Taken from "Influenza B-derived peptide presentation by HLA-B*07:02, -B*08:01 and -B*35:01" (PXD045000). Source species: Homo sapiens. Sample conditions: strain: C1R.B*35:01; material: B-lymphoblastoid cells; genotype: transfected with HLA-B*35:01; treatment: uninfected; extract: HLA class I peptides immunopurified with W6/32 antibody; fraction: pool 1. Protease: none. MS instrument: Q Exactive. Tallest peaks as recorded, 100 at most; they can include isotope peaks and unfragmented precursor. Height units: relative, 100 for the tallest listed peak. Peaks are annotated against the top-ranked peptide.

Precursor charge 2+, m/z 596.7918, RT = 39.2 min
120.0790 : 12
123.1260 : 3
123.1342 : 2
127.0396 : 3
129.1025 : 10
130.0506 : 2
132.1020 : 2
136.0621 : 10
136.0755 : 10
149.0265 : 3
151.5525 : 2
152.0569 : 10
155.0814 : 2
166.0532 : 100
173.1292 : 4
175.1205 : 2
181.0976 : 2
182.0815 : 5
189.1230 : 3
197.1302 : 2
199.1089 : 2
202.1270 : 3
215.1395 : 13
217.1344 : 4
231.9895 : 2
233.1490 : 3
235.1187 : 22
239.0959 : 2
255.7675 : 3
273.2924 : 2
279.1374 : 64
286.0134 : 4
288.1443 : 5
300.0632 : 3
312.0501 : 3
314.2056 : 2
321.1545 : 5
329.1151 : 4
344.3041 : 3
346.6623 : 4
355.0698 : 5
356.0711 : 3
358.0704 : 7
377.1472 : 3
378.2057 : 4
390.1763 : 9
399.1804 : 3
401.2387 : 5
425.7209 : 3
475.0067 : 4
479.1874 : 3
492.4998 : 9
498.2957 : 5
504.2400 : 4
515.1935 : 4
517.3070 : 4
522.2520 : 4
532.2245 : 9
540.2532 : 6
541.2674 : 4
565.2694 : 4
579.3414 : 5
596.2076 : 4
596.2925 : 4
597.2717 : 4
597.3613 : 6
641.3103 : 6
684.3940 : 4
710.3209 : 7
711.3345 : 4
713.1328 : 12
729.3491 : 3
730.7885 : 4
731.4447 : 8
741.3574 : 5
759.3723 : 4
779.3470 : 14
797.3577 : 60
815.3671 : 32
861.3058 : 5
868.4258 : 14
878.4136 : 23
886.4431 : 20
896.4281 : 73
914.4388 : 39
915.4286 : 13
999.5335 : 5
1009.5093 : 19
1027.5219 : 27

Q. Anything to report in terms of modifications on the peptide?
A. Yes, the following: oxidation on M11.

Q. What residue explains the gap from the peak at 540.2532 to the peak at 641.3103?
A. The step is 101.0571; threonine (T) has residue mass 101.0477 and matches it.

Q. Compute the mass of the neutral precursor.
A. 1191.569 Da, obtained as 2 × (m/z − 1.00728).

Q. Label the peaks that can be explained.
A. y1 (166.0532) | y2 (279.1374) | y3 (378.2057) | b2 (235.1187) | b5 (540.2532) | b6 (641.3103) | b6++ (321.1545) | b8 (815.3671) | b9 (914.4388) | b10 (1027.5219) | y2-CH4SO (215.1395) | y3-CH4SO (314.2056) | y4-CH4SO (401.2387) | b3-H2O (288.1443) | b7-H2O (710.3209) | b8-H2O (797.3577) | b8-H2O++ (399.1804) | b9-H2O (896.4281) | b10-H2O (1009.5093) | a9 (886.4431) | imm. F (120.0790)

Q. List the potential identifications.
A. HPASFTSSVIM[+15.9949]
Match probability: 99%

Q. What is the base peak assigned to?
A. The ion at m/z 166.0532 is y1, corresponding to the last residue (M), charge 1+.

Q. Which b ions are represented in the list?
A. b2, b5, b6, b8, b9 and b10.

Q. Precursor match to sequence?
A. Against the calculated m/z of 596.7870, the error is +8.1 ppm.